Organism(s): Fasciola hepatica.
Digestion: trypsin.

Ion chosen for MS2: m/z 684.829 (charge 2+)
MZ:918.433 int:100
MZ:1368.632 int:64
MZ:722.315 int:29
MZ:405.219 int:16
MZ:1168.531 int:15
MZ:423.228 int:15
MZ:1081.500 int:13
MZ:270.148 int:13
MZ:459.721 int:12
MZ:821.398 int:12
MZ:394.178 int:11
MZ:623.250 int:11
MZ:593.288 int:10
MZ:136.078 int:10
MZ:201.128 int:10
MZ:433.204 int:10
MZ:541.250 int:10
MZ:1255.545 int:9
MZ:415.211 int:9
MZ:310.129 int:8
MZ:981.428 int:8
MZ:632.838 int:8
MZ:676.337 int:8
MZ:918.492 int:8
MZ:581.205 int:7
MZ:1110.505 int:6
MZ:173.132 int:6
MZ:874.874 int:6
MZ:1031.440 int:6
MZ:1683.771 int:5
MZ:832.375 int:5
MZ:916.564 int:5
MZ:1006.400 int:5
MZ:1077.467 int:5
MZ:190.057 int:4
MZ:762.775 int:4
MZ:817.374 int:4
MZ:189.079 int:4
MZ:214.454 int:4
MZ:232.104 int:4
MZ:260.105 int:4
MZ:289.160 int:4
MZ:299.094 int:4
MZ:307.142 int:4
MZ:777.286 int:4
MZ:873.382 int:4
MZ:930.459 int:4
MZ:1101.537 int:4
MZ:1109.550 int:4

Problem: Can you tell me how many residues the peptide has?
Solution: Length: 12 residues.

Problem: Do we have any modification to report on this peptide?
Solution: Yes, this peptide has carbamidomethylation on C11.

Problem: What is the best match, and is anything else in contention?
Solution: LSSYPVVNDSC(+57.02)K
Conf.: 99%

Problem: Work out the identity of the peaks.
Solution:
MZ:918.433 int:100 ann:y8
MZ:1368.632 int:64 ann:unknown
MZ:722.315 int:29 ann:y6
MZ:405.219 int:16 ann:unknown
MZ:1168.531 int:15 ann:y10
MZ:423.228 int:15 ann:unknown
MZ:1081.500 int:13 ann:y9
MZ:270.148 int:13 ann:b3-H2O
MZ:459.721 int:12 ann:y8^2
MZ:821.398 int:12 ann:y7
MZ:394.178 int:11 ann:y3
MZ:623.250 int:11 ann:y5
MZ:593.288 int:10 ann:unknown
MZ:136.078 int:10 ann:imm Y
MZ:201.128 int:10 ann:unknown
MZ:433.204 int:10 ann:b4-H2O
MZ:541.250 int:10 ann:y9^2
MZ:1255.545 int:9 ann:y11
MZ:415.211 int:9 ann:unknown
MZ:310.129 int:8 ann:unknown
MZ:981.428 int:8 ann:unknown
MZ:632.838 int:8 ann:unknown
MZ:676.337 int:8 ann:unknown
MZ:918.492 int:8 ann:unknown
MZ:581.205 int:7 ann:unknown
MZ:1110.505 int:6 ann:unknown
MZ:173.132 int:6 ann:a2
MZ:874.874 int:6 ann:unknown
MZ:1031.440 int:6 ann:unknown
MZ:1683.771 int:5 ann:unknown
MZ:832.375 int:5 ann:unknown
MZ:916.564 int:5 ann:unknown
MZ:1006.400 int:5 ann:unknown
MZ:1077.467 int:5 ann:unknown
MZ:190.057 int:4 ann:unknown
MZ:762.775 int:4 ann:unknown
MZ:817.374 int:4 ann:unknown
MZ:189.079 int:4 ann:unknown
MZ:214.454 int:4 ann:unknown
MZ:232.104 int:4 ann:unknown
MZ:260.105 int:4 ann:unknown
MZ:289.160 int:4 ann:unknown
MZ:299.094 int:4 ann:unknown
MZ:307.142 int:4 ann:y2
MZ:777.286 int:4 ann:unknown
MZ:873.382 int:4 ann:unknown
MZ:930.459 int:4 ann:unknown
MZ:1101.537 int:4 ann:unknown
MZ:1109.550 int:4 ann:unknown

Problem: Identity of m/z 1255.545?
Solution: That's y11 at m/z 1255.545, in other words the last 11 residues (SSYPVVNDSCK), charge 1+.

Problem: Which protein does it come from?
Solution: Uncharacterized protein (D915_005536, A0A4E0R575), residues 8 to 19.